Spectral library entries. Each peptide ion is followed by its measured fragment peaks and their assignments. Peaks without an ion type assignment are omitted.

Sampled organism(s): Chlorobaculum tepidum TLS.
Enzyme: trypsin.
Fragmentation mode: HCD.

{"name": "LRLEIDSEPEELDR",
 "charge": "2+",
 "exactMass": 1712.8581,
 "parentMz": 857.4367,
 "peakList": [[215.1390,17,"int LE-28"],[227.1026,22,"int EP"],[243.1336,17,"int LE"],[253.1657,54,"b2-17"],[270.1917,21,"b2"],[512.3184,24,"b4"],[532.2720,24,"y4"],[740.4319,91,"b6"],[758.3689,100,"y6"],[928.5145,45,"a8"],[956.5067,99,"b8"],[974.4453,95,"y8"],[1089.4716,46,"y9"],[1182.6063,47,"b10"],[1202.5554,40,"y10"],[1283.6467,24,"a11"],[1311.6415,39,"b11"],[1331.5930,39,"y11"],[1444.6776,68,"y12"],[1539.7592,66,"b13"]]}
Confidence: 99%

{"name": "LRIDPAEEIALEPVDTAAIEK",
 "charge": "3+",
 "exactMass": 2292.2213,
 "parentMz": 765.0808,
 "peakList": [[185.1282,12,"int IA"],[197.1282,9,"int PV"],[243.1334,13,"int EI"],[258.1454,9,"y2-18"],[276.1548,7,"y2"],[312.1555,14,"int PVD"],[389.2380,9,"y3"],[398.2211,10,"b7(2+)"],[413.2047,9,"int PVDT"],[462.7431,24,"b8(2+)"],[472.2582,12,"y9(2+)"],[498.3038,33,"b4"],[519.2856,10,"b9(2+)"],[554.8041,11,"b10(2+)"],[555.2773,17,"int PVDTAA"],[632.3611,11,"y6"],[666.3939,14,"b6"],[747.3850,17,"y7"],[795.4348,20,"b7"],[846.4542,11,"y8"],[896.4868,7,"a8"],[924.4778,100,"b8"],[943.5090,76,"y9"],[1037.5646,14,"b9"],[1054.5331,7,"y10-18"],[1072.5474,12,"y10"],[1080.6018,17,"a10"],[1108.5990,58,"b10"],[1185.6335,13,"y11"],[1221.6788,14,"b11"],[1322.7277,10,"a12"],[1350.7225,20,"b12"]]}
Confidence: 99%

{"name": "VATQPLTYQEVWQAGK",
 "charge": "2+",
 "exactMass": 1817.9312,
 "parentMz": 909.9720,
 "peakList": [[204.1343,49,"y2"],[254.1498,49,"b3-18"],[272.1606,31,"b3"],[275.1714,77,"y3"],[294.1814,26,"int PLT-18"],[312.1913,23,"int PLT"],[385.2215,24,"y4-18"],[400.2196,32,"b4"],[403.2308,32,"y4"],[589.3091,100,"y5"],[688.3779,27,"y6"],[732.3566,37,"int PLTYQE"],[817.4218,42,"y7"],[1209.5947,24,"y10"],[1210.5962,33,"y10+i"],[1419.7308,73,"y12"]]}
Confidence: 99%

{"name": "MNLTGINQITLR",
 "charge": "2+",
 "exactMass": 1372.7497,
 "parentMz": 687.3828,
 "peakList": [[187.1442,5,"int LT-28"],[200.1391,7,"int NL-28"],[215.1384,6,"int LT"],[218.0964,5,"a2"],[228.1343,7,"int NL"],[229.0638,11,"b2-17"],[243.1087,6,"int NQ"],[246.0906,80,"b2"],[272.1602,5,"int LTG"],[288.2027,11,"y2"],[342.1474,5,"b3-17"],[359.1754,11,"b3"],[389.2515,15,"y3"],[443.1953,5,"b4-17"],[500.2150,5,"b5-17"],[502.3354,10,"y4"],[630.3946,8,"y5"],[744.4365,51,"y6"],[857.5208,15,"y7"],[897.5127,5,"y8-17"],[914.5413,100,"y8"],[1015.5884,96,"y9"],[1128.6726,33,"y10"],[1242.7139,10,"y11"]]}
Confidence: 99%